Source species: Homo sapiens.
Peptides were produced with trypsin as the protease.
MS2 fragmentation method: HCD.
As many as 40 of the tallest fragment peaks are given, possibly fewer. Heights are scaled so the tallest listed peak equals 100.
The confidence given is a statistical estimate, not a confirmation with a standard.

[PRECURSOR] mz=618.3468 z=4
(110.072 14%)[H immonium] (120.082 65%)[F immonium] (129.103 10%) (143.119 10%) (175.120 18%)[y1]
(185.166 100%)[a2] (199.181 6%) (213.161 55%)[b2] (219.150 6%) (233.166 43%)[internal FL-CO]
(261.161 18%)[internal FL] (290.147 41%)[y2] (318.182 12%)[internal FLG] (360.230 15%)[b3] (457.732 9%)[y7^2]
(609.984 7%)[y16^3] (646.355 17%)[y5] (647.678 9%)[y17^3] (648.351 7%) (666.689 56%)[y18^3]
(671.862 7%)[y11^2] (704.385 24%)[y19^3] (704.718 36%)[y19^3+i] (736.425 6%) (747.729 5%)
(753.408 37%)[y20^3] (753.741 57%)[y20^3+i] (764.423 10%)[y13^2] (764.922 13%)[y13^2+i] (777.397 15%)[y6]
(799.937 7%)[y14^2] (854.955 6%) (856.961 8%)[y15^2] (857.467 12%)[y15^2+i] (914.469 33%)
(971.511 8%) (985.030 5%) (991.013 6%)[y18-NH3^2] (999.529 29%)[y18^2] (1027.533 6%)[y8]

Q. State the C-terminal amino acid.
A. It is arginine (R).

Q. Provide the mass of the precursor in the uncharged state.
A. In daltons, 2469.358, from (m/z − 1.00728) × 4.

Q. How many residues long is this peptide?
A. It contains 22 residues.

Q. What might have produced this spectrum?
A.
#1 LVFLGLDNAGKTTLLHMLKDDR, firm

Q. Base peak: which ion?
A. m/z 185.166: a2, the first 2 residues (LV), charge 1+, minus CO.